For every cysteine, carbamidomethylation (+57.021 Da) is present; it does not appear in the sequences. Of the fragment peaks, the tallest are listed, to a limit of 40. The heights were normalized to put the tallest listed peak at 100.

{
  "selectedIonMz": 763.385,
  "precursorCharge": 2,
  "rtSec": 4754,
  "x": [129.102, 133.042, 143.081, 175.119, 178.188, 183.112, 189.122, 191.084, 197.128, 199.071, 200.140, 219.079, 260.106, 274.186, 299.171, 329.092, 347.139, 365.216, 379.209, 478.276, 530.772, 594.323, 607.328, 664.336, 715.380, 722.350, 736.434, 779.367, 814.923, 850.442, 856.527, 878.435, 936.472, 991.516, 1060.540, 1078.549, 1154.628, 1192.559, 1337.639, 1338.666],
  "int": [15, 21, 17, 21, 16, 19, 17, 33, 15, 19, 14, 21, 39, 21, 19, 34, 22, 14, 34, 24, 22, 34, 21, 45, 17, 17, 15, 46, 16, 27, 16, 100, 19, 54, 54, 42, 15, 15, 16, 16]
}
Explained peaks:
y2 189.122
b3 379.209
b4 478.276
b5 607.328
b6 722.350
b7 779.367
b8 878.435
b9 991.516
b10 1078.549
b12 1337.639
y3-H2O 299.171
b10-H2O 1060.540
b10-H2O++ 530.772
b11-NH3 1192.559
a8 850.442
int(SM-CO) 191.084
int(SM) 219.079
int(MQ) 260.106
int(SMQ) 347.139
First choice: LQHVEDGVLSMQVA [near certain, 99%]
Modifications: none
Chemical formula: C65H108N18O22S
Monoisotopic mass: 1524.7606 Da
Share of listed intensity explained: 60%
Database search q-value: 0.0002
Protein: Cytoskeleton-associated protein 4 (CKAP4, Q07065)
Location: 413-426
Taxon: Homo sapiens
Precursor neutral mass: 1524.755 Da
Order not fixed by the main ion series: L1-H3, M11-Q12, V13-A14

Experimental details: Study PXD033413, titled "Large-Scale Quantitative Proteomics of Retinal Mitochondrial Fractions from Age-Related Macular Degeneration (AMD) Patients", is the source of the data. Sample source (organism): Homo sapiens. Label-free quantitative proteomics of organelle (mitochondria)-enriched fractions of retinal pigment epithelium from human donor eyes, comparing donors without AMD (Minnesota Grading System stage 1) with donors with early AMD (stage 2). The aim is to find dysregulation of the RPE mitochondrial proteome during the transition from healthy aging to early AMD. Sample conditions: material: retinal pigment epithelium, organelle-enriched fraction; clinical group: early AMD (Minnesota Grading System stage 2). The proteins had been digested by trypsin. Acquisition instrument: Orbitrap Fusion Lumos.